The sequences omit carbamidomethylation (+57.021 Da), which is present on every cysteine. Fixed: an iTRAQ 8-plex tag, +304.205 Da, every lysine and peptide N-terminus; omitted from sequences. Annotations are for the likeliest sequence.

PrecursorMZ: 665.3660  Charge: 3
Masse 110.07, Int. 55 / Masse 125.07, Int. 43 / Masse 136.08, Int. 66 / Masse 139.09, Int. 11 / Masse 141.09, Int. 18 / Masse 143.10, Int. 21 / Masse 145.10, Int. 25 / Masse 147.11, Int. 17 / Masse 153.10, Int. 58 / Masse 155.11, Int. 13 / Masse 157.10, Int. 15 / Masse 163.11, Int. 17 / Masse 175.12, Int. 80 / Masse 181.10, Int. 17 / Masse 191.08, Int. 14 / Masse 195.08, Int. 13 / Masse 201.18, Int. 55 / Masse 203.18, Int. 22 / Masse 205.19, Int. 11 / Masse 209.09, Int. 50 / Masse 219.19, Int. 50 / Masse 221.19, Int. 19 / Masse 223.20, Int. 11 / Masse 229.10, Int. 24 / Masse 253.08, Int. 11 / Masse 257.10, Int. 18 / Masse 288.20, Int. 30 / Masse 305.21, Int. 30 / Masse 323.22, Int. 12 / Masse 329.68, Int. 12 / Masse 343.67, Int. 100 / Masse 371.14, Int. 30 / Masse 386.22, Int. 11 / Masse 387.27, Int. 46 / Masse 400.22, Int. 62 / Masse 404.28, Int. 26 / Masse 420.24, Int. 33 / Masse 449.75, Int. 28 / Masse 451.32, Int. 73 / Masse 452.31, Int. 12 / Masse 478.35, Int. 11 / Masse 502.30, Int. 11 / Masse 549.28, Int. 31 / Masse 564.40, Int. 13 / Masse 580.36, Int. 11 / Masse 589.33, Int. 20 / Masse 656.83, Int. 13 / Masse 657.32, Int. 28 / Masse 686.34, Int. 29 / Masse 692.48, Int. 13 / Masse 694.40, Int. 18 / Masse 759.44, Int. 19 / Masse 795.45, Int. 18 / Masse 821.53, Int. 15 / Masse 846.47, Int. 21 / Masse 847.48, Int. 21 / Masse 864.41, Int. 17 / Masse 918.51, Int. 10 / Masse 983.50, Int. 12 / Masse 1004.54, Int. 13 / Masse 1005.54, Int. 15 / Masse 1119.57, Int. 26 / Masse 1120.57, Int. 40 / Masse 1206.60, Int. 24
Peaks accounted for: 451.32 = y1, 564.40 = y2, 420.24 = b1, 549.28 = b2, 686.34 = b3, 343.67 = b3++, 400.22 = b4++, 449.75 = b5++, 589.33 = y8-H2O++, 110.07 = Imm-H, 305.21 = intact tag
Interpretation: DEHLVLDSGCLK
Reliability: 0.99
Next best: -
Precursor mass error: -0.1 ppm
Matched intensity: 28%
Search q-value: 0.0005
Specificity: one end was not made by the enzyme
Residues whose order the peaks leave open: L6-C10

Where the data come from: The sample originates from Penaeus vannamei. Sample details: material: hepatopancreas; treatment: white spot syndrome virus infection; time: 12 h post infection. Proteolysis: trypsin. MS used: Q Exactive HF.